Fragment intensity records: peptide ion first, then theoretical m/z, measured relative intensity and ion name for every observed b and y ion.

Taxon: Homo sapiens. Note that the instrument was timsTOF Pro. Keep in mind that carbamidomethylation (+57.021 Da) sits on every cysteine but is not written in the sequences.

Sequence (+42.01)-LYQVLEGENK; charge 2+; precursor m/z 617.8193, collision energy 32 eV
(447.220,100.0)(y4)  (447.224,48.2)(b3)  (689.346,81.7)(y6)
(788.415,57.7)(y7)  (788.419,86.1)(b6)

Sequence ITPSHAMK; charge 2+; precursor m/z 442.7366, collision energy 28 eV
(349.190,49.5)(y3)  (486.249,42.2)(y4)  (573.281,69.3)(y5)
(670.334,100.0)(y6)  (771.382,56.9)(y7)

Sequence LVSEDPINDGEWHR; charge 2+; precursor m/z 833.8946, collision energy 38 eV
(300.192,65.6)(b3)  (498.257,52.0)(y3)  (544.261,47.2)(b5)
(684.321,56.8)(y5)  (754.398,95.2)(b7)  (913.391,100.0)(y7)
(983.468,54.4)(b9)  (1026.475,47.2)(y8)  (1123.528,36.8)(y9)
(1238.555,51.2)(y10)  (1454.630,11.2)(y12)

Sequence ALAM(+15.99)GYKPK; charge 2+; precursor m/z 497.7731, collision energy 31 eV
(256.166,88.6)(b3)  (372.261,79.0)(y3)  (460.222,100.0)(b5)
(592.345,75.4)(y5)  (739.381,62.3)(y6)  (810.418,76.3)(y7)
(848.433,79.0)(b8)  (923.502,70.2)(y8)

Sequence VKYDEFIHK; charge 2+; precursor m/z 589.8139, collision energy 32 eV
(284.172,72.9)(y2)  (506.261,55.3)(b4)  (544.324,27.6)(y4)
(673.367,51.3)(y5)  (788.394,47.2)(y6)  (895.456,26.6)(b7)
(951.457,100.0)(y7)  (1032.515,43.2)(b8)

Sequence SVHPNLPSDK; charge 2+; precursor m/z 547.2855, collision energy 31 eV
(324.167,21.0)(b3)  (446.225,70.1)(y4)  (535.262,32.7)(b5)
(559.309,12.2)(y5)  (770.404,100.0)(y7)  (907.463,18.2)(y8)
(947.458,20.0)(b9)

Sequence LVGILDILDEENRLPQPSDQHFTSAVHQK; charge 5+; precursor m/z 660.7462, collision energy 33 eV
(270.181,73.3)(b3)  (527.775,100.0)(y9++)  (582.336,48.9)(y5)
(591.804,52.6)(y10++)  (611.376,36.3)(b6)  (724.460,55.6)(b7)
(770.416,54.1)(y7)  (917.484,32.6)(y8)  (1081.614,77.8)(b10)
(1297.628,28.9)(y11)